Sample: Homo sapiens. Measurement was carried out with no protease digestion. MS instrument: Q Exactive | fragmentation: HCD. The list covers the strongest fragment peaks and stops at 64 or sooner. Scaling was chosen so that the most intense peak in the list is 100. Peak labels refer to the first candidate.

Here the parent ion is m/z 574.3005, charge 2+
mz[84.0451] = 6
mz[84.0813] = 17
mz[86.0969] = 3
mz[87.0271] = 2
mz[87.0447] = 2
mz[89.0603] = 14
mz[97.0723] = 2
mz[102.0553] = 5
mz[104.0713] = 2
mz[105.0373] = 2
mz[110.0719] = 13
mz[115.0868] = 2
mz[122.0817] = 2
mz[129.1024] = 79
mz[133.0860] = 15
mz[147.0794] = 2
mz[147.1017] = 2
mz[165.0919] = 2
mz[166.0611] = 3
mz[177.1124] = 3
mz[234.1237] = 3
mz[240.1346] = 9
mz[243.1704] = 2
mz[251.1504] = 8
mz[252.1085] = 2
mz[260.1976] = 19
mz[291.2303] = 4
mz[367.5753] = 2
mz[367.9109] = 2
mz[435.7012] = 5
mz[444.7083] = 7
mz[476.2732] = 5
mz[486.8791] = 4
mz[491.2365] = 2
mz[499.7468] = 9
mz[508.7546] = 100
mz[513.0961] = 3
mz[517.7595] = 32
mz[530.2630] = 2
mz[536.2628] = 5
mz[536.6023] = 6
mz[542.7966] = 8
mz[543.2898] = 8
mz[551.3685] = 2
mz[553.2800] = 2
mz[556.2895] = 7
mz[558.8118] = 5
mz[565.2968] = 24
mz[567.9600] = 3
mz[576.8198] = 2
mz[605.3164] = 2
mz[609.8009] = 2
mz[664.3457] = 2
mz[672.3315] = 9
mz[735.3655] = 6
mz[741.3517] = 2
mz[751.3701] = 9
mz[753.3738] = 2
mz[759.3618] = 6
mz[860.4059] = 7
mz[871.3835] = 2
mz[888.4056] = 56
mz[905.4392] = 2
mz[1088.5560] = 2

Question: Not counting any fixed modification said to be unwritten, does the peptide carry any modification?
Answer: No, nothing to report.

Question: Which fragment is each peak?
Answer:
mz,ion
84.0451,imm(E-H2O)
84.0813,imm(K-NH3)
86.0969,imm(L/I)
102.0553,imm(E)
243.1704,y2-NH3
260.1976,y2
435.7012,b7-H2O²⁺
444.7083,b7²⁺
476.2732,y4
499.7468,b8-H2O²⁺
508.7546,b8²⁺
543.2898,b4
565.2968,precursor-H2O²⁺
605.3164,y5
672.3315,b5
741.3517,b6-H2O
759.3618,b6
871.3835,b7-NH3
888.4056,b7

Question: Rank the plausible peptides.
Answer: REKEESEKL [0.98]

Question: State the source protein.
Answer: Trichoplein keratin filament-binding protein (TCHP, Q9BT92), residues 421 to 429.

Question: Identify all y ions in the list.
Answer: y2, y4 and y5.

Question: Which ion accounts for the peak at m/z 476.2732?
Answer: What appears at m/z 476.2732 is y4, namely the last 4 residues (SEKL), charge 1+.

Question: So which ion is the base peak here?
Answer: The peak at m/z 508.7546 belongs to b8²⁺, i.e. the first 8 residues (REKEESEK), charge 2+.